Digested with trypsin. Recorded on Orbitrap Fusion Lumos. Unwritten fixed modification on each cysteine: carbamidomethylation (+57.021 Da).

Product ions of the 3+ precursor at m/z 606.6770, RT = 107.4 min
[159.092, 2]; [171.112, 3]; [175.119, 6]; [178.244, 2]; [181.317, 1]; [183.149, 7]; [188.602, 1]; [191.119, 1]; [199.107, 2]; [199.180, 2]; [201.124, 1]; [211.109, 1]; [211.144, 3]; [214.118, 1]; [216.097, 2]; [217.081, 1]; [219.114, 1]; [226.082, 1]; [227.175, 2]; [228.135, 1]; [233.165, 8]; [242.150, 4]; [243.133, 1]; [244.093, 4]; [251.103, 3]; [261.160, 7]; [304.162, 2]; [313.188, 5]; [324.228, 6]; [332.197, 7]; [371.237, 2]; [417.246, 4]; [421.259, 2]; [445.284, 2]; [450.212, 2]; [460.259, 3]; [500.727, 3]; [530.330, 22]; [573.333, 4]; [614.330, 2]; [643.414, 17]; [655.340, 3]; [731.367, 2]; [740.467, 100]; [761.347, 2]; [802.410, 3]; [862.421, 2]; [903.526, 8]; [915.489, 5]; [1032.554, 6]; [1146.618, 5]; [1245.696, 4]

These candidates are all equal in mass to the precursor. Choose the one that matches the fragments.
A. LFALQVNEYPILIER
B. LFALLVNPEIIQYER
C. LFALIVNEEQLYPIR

Candidate A, LFALQVNEYPILIER.

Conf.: 99%
Identified fragments: y1 175.119, int PI-CO 183.149, int FA-CO 191.119, int IL-CO 199.180, int PI 211.144, int VN 214.118, int NE-CO 216.097, int FA 219.114, int NE-H2O 226.082, int IL 227.175, int QV 228.135, a2 233.165, int LQ 242.150, int IE 243.133, int NE 244.093, b2 261.160, y2 304.162, int ALQ 313.188, int PIL 324.228, b3 332.197, y3 417.246, b4 445.284, y4 530.330, y5 643.414, y6 740.467, y7 903.526, b8 915.489, y9 1146.618